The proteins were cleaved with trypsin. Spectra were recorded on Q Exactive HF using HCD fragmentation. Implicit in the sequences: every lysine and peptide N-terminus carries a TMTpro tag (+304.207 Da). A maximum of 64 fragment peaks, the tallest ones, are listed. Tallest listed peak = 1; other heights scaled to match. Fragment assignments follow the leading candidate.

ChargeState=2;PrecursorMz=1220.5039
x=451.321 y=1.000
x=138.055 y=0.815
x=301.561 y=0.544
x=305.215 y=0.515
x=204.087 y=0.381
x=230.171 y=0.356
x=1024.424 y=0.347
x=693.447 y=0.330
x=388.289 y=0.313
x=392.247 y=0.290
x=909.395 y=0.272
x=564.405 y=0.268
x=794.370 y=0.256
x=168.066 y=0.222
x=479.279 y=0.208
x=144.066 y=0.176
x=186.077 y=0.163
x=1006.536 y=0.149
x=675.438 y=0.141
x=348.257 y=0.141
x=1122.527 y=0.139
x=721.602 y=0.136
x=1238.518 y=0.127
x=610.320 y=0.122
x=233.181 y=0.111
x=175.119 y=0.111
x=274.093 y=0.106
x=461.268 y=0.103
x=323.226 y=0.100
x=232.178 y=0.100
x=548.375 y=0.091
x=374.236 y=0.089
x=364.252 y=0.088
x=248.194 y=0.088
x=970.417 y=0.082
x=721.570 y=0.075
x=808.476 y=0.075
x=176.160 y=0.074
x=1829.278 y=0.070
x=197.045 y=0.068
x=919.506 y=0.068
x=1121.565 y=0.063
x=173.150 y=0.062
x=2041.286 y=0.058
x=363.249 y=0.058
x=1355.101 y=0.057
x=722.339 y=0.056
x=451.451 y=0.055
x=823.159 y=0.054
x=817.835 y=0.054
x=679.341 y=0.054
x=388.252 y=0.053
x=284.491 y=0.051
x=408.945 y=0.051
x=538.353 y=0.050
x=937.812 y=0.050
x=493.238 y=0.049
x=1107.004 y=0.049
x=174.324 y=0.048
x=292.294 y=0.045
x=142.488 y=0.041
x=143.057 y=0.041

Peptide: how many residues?
The peptide has 15 residues.

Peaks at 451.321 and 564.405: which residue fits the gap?
The observed gap, 113.084, agrees with the residue mass of leucine or isoleucine (L/I), 113.084.

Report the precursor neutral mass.
2438.993 Da, from (m/z − 1.00728) × 2.

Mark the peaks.
- y1, 451.321
- whole tag, 305.215
- b7-H3PO4, 1024.424
- y3, 693.447
- b1, 392.247
- b6-H3PO4, 909.395
- y2, 564.405
- b5-H3PO4, 794.370
- b2, 479.279
- y6-H3PO4, 1006.536
- y3-H2O, 675.438
- b9-H3PO4, 1238.518
- b3, 610.320
- b2-H2O, 461.268
- a1, 364.252
- y4, 808.476
- y5-H2O, 919.506
- y7-H3PO4, 1121.565
- b4-H3PO4, 679.341

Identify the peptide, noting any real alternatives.
SSMS(+79.97)DDDVDS(+79.97)EDELK
ID confidence: 99%
Also possible: none in contention

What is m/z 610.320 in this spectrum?
That's b3 at m/z 610.320, in other words the first 3 residues (SSM), charge 1+.

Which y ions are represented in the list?
y1, y2, y3 and y4.

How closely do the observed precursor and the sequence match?
Against the calculated m/z of 1220.5040, the error is -0.1 ppm.

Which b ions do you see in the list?
b1, b2 and b3.